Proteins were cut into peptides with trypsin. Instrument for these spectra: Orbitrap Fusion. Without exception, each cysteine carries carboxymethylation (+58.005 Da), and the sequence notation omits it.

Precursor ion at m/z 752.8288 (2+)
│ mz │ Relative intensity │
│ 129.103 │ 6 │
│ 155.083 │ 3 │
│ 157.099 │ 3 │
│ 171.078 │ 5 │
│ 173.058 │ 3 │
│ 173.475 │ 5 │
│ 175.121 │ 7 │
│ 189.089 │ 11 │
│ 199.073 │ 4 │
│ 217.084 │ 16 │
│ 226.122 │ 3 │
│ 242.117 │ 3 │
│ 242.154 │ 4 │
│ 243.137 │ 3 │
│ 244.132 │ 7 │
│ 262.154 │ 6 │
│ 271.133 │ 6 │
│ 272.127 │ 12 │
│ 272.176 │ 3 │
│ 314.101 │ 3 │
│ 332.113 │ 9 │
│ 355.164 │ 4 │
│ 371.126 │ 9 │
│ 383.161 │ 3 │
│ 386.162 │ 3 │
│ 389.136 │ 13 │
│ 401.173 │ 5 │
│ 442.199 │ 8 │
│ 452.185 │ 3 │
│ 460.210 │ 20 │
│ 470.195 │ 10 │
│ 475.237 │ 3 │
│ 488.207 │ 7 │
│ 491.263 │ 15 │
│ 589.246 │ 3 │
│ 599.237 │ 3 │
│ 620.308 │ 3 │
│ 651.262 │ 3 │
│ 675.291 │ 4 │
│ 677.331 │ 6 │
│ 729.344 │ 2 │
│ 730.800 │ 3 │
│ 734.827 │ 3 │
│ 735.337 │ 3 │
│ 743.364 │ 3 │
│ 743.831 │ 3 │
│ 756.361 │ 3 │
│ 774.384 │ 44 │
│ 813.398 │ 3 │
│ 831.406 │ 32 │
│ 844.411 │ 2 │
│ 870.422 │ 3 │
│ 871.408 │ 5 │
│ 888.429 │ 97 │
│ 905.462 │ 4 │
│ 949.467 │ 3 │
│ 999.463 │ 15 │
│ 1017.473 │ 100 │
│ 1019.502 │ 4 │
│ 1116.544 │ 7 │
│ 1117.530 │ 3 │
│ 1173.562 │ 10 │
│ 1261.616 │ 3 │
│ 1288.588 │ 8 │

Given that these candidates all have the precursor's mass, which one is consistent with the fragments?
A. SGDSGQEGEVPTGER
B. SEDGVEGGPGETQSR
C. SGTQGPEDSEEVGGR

Final answer: B, SEDGVEGGPGETQSR. Per candidate, the matched b and y ions number 2 for A, 16 for B and 1 for C.

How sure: 0.99
Annotation: 129.103 (internal GV-CO), 155.083 (internal GP), 157.099 (internal GV), 173.058 (internal DG), 175.121 (y1+), 189.089 (a2+), 199.073 (b2-H2O+), 217.084 (b2+), 262.154 (y2+), 272.127 (internal DGV), 314.101 (b3-H2O+), 332.113 (b3+), 371.126 (b4-H2O+), 389.136 (b4+), 401.173 (internal EDGV), 460.210 (a5+), 470.195 (b5-H2O+), 488.207 (b5+), 491.263 (y4+), 599.237 (b6-H2O+), 620.308 (y5+), 677.331 (y6+), 743.831 (parent-H2O++), 774.384 (y7+), 813.398 (y8-H2O+), 831.406 (y8+), 870.422 (y9-H2O+), 871.408 (y9-NH3+), 888.429 (y9+), 999.463 (y10-H2O+), 1017.473 (y10+), 1116.544 (y11+), 1173.562 (y12+), 1288.588 (y13+)